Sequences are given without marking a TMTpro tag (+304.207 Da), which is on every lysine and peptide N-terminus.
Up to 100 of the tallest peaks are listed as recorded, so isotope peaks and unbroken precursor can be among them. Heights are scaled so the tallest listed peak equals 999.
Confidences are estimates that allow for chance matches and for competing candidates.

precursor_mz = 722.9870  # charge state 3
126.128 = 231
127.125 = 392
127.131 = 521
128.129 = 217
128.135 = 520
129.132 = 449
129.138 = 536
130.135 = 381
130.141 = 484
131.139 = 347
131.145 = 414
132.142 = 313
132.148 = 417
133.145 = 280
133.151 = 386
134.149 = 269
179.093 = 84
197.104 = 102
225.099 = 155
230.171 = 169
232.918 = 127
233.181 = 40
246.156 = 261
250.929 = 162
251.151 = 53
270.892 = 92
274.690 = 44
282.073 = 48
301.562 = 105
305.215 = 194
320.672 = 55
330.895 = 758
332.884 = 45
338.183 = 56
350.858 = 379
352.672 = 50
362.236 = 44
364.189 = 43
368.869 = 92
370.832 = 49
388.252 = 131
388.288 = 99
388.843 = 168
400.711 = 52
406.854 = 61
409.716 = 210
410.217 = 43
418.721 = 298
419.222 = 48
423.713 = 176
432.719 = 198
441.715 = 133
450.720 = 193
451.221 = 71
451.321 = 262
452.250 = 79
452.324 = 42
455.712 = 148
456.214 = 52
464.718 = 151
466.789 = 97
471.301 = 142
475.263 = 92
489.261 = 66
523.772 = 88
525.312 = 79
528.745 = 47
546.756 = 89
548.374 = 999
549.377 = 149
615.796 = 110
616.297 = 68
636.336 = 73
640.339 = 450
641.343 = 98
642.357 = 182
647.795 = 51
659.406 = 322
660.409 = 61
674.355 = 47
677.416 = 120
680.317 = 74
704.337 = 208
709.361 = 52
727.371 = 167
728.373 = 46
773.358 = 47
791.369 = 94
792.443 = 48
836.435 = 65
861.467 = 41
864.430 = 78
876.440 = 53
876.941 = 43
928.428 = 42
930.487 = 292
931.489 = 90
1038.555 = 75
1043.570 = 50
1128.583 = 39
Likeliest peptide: M[Oxidation]HDSHLS[Phospho]S[Phospho]DEPK, confident
Modifications: oxidation on M1, phosphorylation on S7 and phosphorylation on S8
Mass error: +1.9 ppm
Protein's organism: Mus musculus
Measured neutral mass: 2165.939 Da
Residues the ladder does not order: H2-D3, L6-S8
Marked peaks: y1 (451.321); y2 (548.374); y2++ (274.690); y3 (677.416); y4 (792.443); b1 (452.250); b3 (704.337); b3++ (352.672); b4 (791.369); b5 (928.428); b5++ (464.718); y3-H2O (659.406); y5-H3PO4 (861.467); b2-CH4SO (525.312); b3-CH4SO (640.339); b4-CH4SO (727.371); b4-H2O (773.358); b5-CH4SO (864.430); b5-H2O++ (455.712); internal SHL (338.183); tag ion (305.215); reporter ion (126.128); reporter ion (127.125); reporter ion (127.131); reporter ion (128.129); reporter ion (128.135); reporter ion (129.132); reporter ion (129.138); reporter ion (130.135); reporter ion (130.141); reporter ion (131.139); reporter ion (131.145); reporter ion (132.142); reporter ion (132.148); reporter ion (133.145); reporter ion (133.151); reporter ion (134.149); y1 iso1 (452.324); b5-H2O++ iso1 (456.214); y2 iso1 (549.377); b3-CH4SO iso1 (641.343); y3-H2O iso1 (660.409); b4-CH4SO iso1 (728.373)

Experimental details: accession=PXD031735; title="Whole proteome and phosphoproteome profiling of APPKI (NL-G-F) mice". The specimen is from Mus musculus. Sample details: material: brain. Proteins were proteolysed with trypsin. Fragment spectra were generated by HCD and measured on Q Exactive HF.